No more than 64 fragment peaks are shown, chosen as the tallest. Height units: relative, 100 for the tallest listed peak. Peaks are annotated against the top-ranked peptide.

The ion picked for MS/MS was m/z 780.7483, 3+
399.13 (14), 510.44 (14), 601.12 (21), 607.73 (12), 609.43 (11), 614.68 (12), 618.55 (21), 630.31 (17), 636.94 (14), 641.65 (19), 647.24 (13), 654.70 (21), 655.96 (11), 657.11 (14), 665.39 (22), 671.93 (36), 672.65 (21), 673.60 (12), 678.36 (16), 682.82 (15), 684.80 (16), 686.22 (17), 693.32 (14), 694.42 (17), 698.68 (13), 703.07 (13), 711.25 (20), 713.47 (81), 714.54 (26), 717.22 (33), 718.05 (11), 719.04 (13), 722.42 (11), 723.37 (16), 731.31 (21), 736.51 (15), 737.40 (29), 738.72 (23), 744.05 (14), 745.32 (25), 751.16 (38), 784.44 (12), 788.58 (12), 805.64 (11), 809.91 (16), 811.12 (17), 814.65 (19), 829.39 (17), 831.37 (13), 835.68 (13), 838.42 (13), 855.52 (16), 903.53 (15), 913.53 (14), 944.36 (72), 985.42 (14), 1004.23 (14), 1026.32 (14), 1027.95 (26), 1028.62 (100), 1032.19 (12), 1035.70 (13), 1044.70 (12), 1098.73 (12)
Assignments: 713.47 -> y7; 784.44 -> y8; 855.52 -> y9; 654.70 -> y15²⁺; 738.72 -> y17²⁺; 944.36 -> y22²⁺; 723.37 -> b8; 636.94 -> b15²⁺; 672.65 -> b16²⁺; 814.65 -> b20²⁺; 985.42 -> b24²⁺; 714.54 -> y7 isotope
ID: [Acetyl]-ATAPAPTAAAPAPAAAAAAAPSASVPR - probable
Mods: acetylation on the N-terminus | Monoisotopic mass: 2339.2234 Da | Precursor mass error: -0.1 ppm | Share of listed intensity explained: 26% | Backbone bonds with an ion: 10 of 26 | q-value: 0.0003

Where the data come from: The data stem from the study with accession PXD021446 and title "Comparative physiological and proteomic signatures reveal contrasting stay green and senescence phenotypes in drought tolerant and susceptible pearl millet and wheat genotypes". Species listed for the study: Triticum aestivum and [Pennisetum] glaucum subsp. monodii. Comparative physiological and proteomic study of drought stress responses in drought-tolerant and susceptible genotypes of pearl millet (843-22B, ICTP8203) and wheat (White Fife, TRI 5630). Roots, leaves and seeds were collected from well-watered control and drought-stressed plants with four biological replicates per condition to define stay-green and senescence proteome signatures. Sample details: extract: total protein, SDS-PAGE pre-fractionated, in-gel tryptic digest. The proteins underwent trypsin digestion. Precursors were fragmented using CID; instrument: LTQ Orbitrap Elite. Fragment m/z values are accurate only to about 0.5.